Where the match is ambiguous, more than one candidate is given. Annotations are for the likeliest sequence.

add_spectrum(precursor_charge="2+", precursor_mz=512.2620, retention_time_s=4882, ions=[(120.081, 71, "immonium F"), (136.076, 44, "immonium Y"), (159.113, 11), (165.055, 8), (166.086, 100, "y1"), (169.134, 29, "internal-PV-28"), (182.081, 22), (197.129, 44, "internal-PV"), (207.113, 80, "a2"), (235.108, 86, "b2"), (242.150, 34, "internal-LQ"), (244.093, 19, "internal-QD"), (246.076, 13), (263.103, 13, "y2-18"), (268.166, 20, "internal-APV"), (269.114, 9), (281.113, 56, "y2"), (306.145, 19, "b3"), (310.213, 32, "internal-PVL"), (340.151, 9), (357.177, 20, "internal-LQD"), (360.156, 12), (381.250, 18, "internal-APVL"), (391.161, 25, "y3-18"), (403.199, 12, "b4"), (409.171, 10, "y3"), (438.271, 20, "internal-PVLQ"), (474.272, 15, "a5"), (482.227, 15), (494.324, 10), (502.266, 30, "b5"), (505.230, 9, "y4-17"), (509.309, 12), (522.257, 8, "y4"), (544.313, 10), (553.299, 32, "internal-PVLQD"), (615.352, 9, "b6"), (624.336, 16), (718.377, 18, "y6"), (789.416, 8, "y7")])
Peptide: AYAPVLQDF (99%)
Modifications: none | Formula: C49H70N10O14 | Calculated monoisotopic mass: 1022.5073 Da | Error: +2.1 ppm | Share of listed intensity explained: 86% | Backbone bonds with an ion: 7 of 8 | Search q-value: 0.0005 | Protein: Coagulation factor VIII (F8, P00451) | Protein positions: 1262-1270 | Precursor neutral mass: 1022.509 Da | Residues the ladder does not order: A1-Y2

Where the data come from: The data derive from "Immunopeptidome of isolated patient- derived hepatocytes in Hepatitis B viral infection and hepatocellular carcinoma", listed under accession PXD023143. The sample is from Homo sapiens. Recorded for this sample: extract: HLA-I bound peptides (immunoprecipitation). Enzyme: none (no digestion step). Acquired on Orbitrap Fusion Lumos with HCD.